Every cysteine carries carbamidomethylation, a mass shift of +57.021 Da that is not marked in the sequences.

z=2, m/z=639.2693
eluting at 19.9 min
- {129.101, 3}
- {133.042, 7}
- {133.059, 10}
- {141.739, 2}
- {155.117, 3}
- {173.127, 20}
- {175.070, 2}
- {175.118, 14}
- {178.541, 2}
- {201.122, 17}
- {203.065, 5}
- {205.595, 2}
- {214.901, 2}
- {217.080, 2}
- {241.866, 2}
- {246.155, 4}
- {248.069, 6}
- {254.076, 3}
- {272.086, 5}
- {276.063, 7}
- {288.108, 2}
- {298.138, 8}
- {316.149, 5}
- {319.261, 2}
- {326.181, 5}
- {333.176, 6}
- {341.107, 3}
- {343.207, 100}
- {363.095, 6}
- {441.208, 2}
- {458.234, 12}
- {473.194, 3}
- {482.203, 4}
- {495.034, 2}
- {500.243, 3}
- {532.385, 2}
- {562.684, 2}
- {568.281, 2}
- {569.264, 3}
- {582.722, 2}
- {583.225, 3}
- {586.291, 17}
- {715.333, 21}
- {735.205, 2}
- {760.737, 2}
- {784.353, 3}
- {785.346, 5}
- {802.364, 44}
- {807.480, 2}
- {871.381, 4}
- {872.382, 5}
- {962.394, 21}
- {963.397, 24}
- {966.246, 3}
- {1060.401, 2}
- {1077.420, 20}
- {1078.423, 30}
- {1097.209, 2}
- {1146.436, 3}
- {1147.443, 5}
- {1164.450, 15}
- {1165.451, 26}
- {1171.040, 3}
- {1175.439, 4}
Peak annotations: [(175.118, "y1"), (246.155, "y2"), (343.207, "y3"), (458.234, "y4"), (586.291, "y5"), (715.333, "y6"), (802.364, "y7"), (962.394, "y8"), (1077.420, "y9"), (1164.450, "y10"), (201.122, "b2"), (316.149, "b3"), (326.181, "y3-NH3"), (441.208, "y4-NH3"), (568.281, "y5-H2O"), (569.264, "y5-NH3"), (784.353, "y7-H2O"), (1060.401, "y9-NH3"), (1146.436, "y10-H2O"), (298.138, "b3-H2O"), (173.127, "a2"), (175.070, "int. SD-CO"), (203.065, "int. SD"), (217.080, "int. SE"), (248.069, "int. CS"), (276.063, "int. DC"), (363.095, "int. SDC"), (133.042, "imm(C(cam))"), (963.397, "y8 isotope")]
Putative peptide: LSDCSEQDPAR
Conf.: firm, 99%
Other candidates: n/a
Mods: only the fixed ones
Calculated mass: 1276.5354 Da
Explained intensity: 71%
From protein: DNA gyrase subunit B (gyrB, A5FHP2)
Location: 417-427

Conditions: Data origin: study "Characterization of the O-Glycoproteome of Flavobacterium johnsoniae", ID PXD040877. The sample originates from Flavobacterium johnsoniae UW101. Conditions of this sample: strain: UW101; material: soluble fraction; extract: SDS-PAGE gel bands, trypsin digest. Enzyme: trypsin. Tandem mass spectra were obtained on Orbitrap Fusion Lumos.